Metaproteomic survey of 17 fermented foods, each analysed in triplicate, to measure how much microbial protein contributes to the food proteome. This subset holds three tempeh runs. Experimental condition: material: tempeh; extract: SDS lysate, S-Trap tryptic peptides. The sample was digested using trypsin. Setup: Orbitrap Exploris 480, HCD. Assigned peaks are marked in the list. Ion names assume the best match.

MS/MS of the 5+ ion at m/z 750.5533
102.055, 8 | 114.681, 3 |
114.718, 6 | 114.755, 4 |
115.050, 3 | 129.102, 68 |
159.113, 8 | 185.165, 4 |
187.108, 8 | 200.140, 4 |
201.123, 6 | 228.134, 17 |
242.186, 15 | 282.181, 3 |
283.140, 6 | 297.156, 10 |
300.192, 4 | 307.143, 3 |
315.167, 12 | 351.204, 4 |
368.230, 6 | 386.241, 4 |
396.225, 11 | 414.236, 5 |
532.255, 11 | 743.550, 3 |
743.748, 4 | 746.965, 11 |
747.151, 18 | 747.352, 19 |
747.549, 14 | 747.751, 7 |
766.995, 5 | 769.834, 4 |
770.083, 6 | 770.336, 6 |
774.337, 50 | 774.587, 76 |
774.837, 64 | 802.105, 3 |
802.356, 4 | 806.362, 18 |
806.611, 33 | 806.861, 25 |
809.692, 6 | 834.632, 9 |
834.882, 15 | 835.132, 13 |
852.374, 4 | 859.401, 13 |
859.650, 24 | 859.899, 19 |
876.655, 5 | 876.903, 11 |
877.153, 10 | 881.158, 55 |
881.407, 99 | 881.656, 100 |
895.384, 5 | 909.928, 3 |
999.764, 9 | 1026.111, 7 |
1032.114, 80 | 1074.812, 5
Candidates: no reliable match
Observed mass: 3747.730 Da